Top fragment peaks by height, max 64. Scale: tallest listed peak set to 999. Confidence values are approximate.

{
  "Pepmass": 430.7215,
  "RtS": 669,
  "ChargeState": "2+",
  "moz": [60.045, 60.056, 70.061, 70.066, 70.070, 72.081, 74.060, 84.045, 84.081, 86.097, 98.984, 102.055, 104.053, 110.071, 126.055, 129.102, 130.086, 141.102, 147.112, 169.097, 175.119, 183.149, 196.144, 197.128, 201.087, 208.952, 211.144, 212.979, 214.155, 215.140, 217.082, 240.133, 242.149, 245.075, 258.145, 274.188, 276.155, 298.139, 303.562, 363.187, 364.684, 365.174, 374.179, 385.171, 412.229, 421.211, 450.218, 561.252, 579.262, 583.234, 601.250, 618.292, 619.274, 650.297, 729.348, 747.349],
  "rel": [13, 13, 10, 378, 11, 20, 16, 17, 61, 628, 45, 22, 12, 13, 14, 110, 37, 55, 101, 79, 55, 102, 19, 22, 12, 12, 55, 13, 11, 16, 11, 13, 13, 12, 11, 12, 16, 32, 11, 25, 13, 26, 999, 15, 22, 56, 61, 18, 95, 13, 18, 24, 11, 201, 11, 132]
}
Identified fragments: 147.11 = y1, 276.16 = y2, 363.19 = y3, 450.22 = y4, 579.26 = y5, 650.30 = y6, 747.35 = y7, 374.18 = y7^2, 211.14 = b2, 129.10 = y1-18, 130.09 = y1-17, 258.15 = y2-18, 561.25 = y5-18, 365.17 = y7-18^2, 183.15 = a2, 141.10 = PA-28 internal, 169.10 = PA internal, 201.09 = AE internal, 217.08 = ES internal, 298.14 = PAE internal, 385.17 = PAES internal, 60.05 = imm. S, 70.07 = imm. P, 84.05 = imm. E-18, 84.08 = imm. K-17, 86.10 = imm. L/I, 102.06 = imm. E
Possible identities:
* LPAESSEK (confidence 0.80)
* IPAESSEK (confidence 0.20)
Leucine and isoleucine cannot be told apart here.

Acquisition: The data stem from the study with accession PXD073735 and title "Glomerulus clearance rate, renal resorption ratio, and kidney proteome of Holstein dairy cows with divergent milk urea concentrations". The analysed material came from Bos taurus. Digestion enzyme: trypsin. These spectra were measured on Q Exactive HF.